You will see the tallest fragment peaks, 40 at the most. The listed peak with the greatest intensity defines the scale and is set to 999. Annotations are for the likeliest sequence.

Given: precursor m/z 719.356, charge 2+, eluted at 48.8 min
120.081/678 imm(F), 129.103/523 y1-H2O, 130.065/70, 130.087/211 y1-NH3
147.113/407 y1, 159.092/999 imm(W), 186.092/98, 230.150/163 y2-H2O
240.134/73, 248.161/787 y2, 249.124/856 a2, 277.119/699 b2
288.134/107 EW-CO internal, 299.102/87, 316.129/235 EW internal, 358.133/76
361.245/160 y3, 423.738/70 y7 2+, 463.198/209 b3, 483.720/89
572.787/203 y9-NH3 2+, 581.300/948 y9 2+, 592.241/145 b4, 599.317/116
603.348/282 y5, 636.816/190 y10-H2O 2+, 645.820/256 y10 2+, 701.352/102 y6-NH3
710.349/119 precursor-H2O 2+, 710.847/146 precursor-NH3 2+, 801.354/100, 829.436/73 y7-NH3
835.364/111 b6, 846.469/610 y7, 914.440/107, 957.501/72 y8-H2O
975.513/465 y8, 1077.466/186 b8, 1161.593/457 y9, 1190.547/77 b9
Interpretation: FEWEKDNQITK
Reliability: very high, 99%
Alternatives: n/a
Mods: none; Elemental formula: C65H96N16O21; Protein match: Porphyromonas-type peptidyl-arginine deiminase superfamily (PBR_1895, D8DUY9); Location: 122-132; Species: Segatella baroniae; Observed mass: 1436.697 Da; Order not fixed by the main ion series: K5-D6, N7-Q8

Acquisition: The sample was taken from Segatella baroniae B14. The sample: strain: B14; material: cells; medium: M2-B. Digestion protease: trypsin. For these measurements the instrument was Q Exactive HF and fragmentation was done by HCD.